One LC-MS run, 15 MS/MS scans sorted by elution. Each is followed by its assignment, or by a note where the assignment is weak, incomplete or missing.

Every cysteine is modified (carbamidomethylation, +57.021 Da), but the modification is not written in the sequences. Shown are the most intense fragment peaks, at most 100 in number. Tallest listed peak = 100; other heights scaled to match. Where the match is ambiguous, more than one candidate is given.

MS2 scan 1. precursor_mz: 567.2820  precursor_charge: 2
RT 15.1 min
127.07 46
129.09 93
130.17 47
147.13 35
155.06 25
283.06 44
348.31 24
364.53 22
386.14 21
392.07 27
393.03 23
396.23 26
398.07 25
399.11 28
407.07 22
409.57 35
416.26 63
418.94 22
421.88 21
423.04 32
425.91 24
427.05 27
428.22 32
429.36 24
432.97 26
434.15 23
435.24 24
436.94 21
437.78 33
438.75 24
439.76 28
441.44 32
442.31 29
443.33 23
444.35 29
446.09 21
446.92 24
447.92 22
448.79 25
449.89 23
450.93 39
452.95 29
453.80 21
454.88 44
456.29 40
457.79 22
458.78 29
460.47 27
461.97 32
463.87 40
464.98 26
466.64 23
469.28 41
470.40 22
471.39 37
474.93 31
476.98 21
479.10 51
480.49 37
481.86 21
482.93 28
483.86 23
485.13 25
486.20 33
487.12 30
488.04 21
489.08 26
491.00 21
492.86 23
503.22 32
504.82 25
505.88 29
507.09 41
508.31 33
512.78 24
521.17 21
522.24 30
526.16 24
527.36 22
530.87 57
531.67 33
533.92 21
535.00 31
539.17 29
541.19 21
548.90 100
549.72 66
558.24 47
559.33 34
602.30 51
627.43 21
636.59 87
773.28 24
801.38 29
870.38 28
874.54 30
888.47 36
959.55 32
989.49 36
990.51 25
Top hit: no reliable match

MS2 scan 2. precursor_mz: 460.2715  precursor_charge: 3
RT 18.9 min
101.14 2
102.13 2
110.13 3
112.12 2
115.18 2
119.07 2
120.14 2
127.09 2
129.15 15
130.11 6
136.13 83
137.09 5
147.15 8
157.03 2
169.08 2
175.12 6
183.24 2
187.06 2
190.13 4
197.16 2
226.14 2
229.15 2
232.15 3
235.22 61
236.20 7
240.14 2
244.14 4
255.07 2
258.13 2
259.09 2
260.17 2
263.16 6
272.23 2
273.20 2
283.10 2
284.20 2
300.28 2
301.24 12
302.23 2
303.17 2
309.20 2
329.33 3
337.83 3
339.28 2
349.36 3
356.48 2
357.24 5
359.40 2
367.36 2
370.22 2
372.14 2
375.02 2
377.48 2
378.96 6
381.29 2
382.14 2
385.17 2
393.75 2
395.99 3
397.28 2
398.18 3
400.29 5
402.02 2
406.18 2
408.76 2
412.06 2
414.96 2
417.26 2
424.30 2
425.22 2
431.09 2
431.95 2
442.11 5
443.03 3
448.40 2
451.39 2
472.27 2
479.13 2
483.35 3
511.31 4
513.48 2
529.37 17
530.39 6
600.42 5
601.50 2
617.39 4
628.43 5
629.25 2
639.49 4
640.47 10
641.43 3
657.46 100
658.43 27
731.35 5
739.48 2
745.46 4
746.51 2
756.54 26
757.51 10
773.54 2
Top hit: unassigned

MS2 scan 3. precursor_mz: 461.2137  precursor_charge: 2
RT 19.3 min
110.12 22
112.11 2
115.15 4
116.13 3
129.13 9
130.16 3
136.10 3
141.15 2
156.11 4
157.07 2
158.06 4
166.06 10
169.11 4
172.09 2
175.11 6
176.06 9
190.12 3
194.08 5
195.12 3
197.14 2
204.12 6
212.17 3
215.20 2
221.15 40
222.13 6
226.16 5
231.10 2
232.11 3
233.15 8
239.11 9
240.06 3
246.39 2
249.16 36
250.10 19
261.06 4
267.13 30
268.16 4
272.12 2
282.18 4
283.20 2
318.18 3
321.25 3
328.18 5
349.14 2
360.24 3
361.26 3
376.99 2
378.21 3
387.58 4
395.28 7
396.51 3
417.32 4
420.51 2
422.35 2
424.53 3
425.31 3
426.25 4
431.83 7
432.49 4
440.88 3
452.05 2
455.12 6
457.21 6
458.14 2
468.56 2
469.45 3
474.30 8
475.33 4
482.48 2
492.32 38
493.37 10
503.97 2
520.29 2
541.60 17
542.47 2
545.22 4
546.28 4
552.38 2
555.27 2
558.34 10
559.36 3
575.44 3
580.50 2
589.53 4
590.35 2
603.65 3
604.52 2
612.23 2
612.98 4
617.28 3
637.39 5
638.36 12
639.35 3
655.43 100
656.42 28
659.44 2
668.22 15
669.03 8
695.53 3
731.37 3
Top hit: EHPYGRY
Estimated probability: 65%
What each peak is: 110.12 (imm(H)), 136.10 (imm(Y)), 239.11 (a2), 249.16 (b2-H2O), 267.13 (b2), 395.28 (y3), 558.34 (y4), 559.36 (y4 M+1), 638.36 (y5-NH3), 639.35 (y5-NH3 M+1), 655.43 (y5), 656.42 (y5 M+1)

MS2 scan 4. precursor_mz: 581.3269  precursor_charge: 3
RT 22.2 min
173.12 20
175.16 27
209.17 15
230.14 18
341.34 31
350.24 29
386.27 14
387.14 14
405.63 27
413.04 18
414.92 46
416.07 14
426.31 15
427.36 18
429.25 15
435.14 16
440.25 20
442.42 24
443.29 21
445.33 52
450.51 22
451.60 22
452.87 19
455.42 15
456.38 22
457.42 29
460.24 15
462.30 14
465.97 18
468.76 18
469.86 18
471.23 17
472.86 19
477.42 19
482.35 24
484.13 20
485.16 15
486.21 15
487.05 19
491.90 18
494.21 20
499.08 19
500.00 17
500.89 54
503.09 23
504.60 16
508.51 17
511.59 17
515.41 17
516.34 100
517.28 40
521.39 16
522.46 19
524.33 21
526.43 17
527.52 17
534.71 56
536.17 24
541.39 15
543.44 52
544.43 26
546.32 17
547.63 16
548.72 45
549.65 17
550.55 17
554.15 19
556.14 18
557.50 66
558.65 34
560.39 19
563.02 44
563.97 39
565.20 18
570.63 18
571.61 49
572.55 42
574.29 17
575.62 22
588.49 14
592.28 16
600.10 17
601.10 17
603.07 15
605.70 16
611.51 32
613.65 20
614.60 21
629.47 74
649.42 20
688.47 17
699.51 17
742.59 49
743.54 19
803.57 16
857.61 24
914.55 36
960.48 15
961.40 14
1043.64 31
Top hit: no peptide assigned

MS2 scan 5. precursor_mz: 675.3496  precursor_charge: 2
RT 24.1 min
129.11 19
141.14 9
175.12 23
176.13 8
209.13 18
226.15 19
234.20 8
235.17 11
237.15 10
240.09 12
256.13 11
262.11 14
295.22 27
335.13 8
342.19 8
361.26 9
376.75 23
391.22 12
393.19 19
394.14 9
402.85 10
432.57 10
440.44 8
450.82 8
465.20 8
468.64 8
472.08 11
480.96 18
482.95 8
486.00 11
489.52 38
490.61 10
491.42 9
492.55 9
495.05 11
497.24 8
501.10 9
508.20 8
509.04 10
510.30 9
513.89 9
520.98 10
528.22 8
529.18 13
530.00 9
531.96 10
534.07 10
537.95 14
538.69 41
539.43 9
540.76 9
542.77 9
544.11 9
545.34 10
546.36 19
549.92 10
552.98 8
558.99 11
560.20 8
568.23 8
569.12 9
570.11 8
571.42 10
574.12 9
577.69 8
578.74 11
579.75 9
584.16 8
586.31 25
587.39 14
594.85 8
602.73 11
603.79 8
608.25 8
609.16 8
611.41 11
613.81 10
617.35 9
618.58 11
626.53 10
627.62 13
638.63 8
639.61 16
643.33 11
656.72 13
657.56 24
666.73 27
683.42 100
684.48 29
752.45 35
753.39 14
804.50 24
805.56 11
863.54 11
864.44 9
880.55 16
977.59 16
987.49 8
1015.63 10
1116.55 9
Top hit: no confident match

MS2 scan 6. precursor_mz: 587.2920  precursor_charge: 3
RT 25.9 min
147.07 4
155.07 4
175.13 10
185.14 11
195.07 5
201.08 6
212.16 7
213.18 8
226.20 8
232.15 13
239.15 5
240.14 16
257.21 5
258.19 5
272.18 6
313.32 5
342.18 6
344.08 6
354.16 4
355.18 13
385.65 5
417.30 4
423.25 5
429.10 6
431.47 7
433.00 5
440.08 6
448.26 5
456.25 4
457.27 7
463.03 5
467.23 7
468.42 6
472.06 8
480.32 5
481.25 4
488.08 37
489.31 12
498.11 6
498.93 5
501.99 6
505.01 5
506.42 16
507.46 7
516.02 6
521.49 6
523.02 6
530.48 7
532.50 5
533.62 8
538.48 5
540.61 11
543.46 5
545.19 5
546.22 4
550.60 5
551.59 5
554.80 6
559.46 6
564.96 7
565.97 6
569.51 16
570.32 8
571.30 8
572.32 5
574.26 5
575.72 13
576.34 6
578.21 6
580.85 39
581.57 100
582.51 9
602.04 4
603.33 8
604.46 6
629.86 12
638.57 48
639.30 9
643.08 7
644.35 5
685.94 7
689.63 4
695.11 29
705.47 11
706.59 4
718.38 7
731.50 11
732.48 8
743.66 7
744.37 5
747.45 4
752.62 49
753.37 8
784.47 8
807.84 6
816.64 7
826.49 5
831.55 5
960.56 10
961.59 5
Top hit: QQDLDGELRSEKEGR
Estimated probability: 99%
What each peak is: 175.13 (y1), 232.15 (y2), 240.14 (b2-NH3), 257.21 (b2), 355.18 (b3-NH3), 488.08 (y8²⁺), 580.85 (y10²⁺), 581.57 (parent-H2O³⁺), 638.57 (y11²⁺), 639.30 (b6-H2O), 695.11 (y12²⁺), 705.47 (y6), 706.59 (y6 M+1), 752.62 (y13²⁺), 784.47 (b14-H2O²⁺)

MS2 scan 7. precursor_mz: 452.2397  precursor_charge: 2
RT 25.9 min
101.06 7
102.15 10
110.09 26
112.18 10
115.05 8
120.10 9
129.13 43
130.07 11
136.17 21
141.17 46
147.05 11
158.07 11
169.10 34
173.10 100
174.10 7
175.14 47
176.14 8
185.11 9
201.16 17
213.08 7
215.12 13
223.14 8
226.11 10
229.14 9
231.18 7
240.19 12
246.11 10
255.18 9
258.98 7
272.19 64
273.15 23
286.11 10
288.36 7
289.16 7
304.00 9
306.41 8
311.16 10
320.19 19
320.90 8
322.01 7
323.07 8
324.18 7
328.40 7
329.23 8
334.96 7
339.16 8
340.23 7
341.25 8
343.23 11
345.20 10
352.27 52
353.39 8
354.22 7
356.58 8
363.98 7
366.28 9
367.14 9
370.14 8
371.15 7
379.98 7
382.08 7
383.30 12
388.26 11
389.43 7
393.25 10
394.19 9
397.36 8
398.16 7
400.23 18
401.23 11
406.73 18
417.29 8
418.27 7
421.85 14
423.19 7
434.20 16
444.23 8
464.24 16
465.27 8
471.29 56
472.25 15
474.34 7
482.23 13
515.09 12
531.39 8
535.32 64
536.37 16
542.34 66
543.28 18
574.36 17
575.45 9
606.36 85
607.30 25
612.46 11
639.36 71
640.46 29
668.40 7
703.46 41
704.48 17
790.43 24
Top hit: SLPAAAM[+15.9949]AR
Estimated probability: 95%
What each peak is: 173.10 (a2), 175.14 (y1), 201.16 (b2), 229.14 (y2-NH3), 246.11 (y2), 341.25 (a4), 352.27 (y7²⁺), 393.25 (y3), 464.24 (y4), 535.32 (y5), 536.37 (y5 M+1), 606.36 (y6), 607.30 (y6 M+1), 703.46 (y7), 704.48 (y7 M+1)

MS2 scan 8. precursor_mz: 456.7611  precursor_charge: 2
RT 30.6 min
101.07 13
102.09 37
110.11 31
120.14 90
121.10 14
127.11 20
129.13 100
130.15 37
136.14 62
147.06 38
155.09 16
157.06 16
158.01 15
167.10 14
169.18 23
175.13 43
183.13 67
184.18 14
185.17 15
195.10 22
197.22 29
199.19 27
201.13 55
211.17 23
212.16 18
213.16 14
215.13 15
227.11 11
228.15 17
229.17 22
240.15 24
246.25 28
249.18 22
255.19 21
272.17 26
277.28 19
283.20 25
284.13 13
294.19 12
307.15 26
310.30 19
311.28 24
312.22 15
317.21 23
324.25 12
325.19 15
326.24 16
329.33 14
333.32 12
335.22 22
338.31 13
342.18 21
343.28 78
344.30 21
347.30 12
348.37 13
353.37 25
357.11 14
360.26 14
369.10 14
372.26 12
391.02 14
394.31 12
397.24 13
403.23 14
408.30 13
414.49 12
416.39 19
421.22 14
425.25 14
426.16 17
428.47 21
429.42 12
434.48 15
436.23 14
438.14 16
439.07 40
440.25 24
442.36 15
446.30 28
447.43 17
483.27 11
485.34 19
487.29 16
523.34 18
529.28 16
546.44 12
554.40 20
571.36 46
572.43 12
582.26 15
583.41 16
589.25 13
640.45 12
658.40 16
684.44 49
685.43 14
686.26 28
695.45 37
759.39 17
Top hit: EVLNNPVK
Estimated probability: 65%
What each peak is: 102.09 (a1), 129.13 (y1-H2O), 147.06 (y1), 201.13 (a2), 211.17 (b2-H2O), 229.17 (b2), 246.25 (y2), 324.25 (b3-H2O), 326.24 (y3-NH3), 342.18 (b3), 343.28 (y3), 571.36 (y5), 572.43 (y5 M+1), 684.44 (y6), 685.43 (y6 M+1)

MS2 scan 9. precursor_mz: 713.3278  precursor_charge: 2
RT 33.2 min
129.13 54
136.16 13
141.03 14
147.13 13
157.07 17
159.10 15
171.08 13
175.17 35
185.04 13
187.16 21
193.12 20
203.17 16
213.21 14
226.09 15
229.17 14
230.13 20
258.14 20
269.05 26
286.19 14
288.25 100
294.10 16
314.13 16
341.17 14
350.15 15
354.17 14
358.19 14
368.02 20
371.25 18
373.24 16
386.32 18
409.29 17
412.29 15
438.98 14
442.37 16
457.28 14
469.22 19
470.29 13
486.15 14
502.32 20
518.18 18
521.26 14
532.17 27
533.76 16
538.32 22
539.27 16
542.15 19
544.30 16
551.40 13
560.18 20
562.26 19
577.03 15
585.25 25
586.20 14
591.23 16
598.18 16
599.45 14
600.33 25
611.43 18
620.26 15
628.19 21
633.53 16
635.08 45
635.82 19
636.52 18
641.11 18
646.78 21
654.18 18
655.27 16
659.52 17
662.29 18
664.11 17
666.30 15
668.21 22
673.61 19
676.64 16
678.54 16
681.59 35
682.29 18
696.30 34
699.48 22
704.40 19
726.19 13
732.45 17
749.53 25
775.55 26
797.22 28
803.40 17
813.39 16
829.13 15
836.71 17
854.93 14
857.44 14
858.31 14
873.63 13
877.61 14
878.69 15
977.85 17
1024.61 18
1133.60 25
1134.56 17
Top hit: not identified

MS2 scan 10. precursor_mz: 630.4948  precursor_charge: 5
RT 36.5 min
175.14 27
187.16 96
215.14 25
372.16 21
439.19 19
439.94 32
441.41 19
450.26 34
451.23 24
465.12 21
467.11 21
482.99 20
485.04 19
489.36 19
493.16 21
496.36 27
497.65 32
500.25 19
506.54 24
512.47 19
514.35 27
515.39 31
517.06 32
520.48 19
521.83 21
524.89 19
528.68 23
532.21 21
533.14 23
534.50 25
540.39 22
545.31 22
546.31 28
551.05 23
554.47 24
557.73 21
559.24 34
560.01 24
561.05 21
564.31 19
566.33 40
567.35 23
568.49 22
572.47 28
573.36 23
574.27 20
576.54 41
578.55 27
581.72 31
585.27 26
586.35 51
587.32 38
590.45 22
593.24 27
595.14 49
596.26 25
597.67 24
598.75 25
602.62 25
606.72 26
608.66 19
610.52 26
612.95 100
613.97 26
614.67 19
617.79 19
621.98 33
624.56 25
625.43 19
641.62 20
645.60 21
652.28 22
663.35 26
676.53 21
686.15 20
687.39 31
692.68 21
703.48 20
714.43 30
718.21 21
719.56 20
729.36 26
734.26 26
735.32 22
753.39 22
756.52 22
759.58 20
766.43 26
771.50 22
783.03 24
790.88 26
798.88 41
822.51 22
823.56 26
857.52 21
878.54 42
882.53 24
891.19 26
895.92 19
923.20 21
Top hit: not identified

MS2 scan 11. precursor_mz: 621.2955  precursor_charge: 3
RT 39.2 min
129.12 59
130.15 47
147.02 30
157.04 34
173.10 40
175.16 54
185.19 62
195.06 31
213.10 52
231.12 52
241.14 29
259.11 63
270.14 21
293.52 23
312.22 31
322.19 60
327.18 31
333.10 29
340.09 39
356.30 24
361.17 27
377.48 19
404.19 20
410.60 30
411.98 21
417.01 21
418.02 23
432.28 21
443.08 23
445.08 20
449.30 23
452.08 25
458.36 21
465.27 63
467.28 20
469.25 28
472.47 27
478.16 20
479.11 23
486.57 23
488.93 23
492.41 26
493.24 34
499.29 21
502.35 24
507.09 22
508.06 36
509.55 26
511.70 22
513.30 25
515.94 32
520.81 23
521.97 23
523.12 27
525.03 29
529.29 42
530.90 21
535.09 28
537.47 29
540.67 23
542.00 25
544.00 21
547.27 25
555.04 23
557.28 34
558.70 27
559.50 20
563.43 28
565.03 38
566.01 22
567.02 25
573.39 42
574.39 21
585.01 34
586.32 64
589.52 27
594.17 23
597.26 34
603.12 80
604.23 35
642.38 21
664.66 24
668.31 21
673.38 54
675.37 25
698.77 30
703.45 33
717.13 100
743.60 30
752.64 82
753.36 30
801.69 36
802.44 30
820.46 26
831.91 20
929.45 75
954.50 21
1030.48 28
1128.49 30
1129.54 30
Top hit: unassigned

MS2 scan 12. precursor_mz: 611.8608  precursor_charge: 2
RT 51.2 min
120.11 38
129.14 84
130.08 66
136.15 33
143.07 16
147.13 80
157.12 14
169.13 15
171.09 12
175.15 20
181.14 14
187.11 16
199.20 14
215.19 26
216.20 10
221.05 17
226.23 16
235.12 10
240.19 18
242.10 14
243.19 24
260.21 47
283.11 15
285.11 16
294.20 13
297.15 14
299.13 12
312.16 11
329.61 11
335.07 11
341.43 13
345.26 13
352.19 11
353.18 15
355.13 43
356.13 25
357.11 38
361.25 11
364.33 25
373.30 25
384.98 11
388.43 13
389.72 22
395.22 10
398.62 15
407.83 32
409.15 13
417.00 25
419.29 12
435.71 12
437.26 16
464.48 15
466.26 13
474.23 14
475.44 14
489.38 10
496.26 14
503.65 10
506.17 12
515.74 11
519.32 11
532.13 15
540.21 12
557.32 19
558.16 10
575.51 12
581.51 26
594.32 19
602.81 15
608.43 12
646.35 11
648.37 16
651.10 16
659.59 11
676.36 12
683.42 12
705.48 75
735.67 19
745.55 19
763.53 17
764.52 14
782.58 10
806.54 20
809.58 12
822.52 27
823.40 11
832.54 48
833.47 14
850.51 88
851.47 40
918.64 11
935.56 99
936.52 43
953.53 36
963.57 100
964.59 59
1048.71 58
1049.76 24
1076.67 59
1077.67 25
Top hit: RIAFSTSSLLK
Estimated probability: 98%
What each peak is: 120.11 (imm(F)), 129.14 (a1 or y1-H2O), 147.13 (y1), 243.19 (y2-NH3), 260.21 (y2), 373.30 (y3), 557.32 (b5-H2O), 602.81 (parent-H2O²⁺), 648.37 (y6), 676.36 (b6), 763.53 (b7), 850.51 (b8), 851.47 (b8 M+1), 953.53 (y9), 963.57 (b9), 964.59 (b9 M+1), 1076.67 (b10), 1077.67 (b10 M+1)

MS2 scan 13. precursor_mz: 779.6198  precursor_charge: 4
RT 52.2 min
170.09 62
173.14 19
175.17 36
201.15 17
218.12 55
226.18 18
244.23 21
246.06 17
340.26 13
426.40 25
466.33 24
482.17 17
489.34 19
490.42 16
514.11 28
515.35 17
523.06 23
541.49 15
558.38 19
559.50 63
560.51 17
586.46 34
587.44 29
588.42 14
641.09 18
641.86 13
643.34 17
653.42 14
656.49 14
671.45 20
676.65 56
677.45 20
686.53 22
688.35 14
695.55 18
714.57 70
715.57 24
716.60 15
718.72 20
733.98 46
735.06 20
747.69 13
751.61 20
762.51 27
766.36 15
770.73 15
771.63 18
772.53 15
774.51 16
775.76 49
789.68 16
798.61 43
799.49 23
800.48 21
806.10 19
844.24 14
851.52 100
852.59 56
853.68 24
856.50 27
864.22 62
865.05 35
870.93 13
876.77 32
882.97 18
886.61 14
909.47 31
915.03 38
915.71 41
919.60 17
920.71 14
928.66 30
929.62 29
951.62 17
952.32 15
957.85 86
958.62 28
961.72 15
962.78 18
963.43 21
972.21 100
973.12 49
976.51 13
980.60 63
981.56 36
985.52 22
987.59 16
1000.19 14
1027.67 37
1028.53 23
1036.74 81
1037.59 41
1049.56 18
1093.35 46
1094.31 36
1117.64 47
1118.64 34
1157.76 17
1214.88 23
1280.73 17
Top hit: no confident match

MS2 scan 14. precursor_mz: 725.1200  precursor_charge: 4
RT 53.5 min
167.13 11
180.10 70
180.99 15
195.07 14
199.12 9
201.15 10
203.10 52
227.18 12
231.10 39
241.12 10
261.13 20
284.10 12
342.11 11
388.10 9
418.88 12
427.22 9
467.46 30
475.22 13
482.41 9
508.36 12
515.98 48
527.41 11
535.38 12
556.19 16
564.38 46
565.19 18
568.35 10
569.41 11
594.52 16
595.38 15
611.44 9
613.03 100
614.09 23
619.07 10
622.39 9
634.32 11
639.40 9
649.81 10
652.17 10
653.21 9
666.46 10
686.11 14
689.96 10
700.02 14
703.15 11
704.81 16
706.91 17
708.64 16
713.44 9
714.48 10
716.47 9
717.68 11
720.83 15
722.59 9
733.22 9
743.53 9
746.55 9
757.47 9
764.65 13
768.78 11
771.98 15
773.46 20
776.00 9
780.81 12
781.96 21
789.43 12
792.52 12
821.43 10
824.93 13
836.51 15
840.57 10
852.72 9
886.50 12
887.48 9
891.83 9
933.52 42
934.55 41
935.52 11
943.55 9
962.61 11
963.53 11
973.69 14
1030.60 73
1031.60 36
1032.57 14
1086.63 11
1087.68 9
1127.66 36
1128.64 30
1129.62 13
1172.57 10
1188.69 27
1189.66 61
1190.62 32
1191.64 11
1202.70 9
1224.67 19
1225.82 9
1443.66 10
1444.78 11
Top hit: TEEDLSLPHPSAPEGLPPPPPKETFSK
Estimated probability: 90%
Protein's organism: Mus musculus
What each peak is: 203.10 (a2), 231.10 (b2), 342.11 (b3-H2O), 418.88 (y7²⁺), 467.46 (y8²⁺), 475.22 (b4), 482.41 (y4), 515.98 (y9²⁺), 564.38 (y10²⁺), 611.44 (y5), 613.03 (y11²⁺), 639.40 (b12²⁺), 720.83 (parent-H2O⁴⁺), 743.53 (b14-H2O²⁺), 771.98 (b15-H2O²⁺), 780.81 (b15²⁺), 836.51 (y7), 933.52 (y8), 1030.60 (y9), 1127.66 (y10), 1128.64 (y10 M+1), 1224.67 (y11), 1225.82 (y11 M+1)

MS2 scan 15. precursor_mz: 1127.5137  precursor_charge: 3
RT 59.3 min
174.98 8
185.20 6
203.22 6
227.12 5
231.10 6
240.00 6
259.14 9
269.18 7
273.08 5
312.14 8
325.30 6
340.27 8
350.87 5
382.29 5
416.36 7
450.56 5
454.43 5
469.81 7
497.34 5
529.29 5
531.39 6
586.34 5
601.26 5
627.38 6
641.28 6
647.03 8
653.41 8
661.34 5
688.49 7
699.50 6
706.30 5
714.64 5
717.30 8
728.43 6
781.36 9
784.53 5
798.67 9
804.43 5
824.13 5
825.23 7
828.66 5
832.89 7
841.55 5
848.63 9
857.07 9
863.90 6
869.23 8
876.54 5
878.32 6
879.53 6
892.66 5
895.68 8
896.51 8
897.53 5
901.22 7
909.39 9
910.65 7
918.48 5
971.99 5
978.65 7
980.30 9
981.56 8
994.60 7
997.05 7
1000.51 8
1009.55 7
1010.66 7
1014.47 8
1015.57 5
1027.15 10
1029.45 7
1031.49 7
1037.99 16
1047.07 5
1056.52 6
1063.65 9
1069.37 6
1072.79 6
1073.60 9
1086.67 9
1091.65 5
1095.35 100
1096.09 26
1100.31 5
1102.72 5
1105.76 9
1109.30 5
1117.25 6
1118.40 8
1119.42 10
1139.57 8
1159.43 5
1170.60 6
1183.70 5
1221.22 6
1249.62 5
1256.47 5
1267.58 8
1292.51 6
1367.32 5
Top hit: no confident match

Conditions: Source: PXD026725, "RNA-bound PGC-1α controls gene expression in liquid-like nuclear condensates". Species of origin: Mus musculus. Digested with trypsin. Fragment m/z values are accurate only to about 0.5.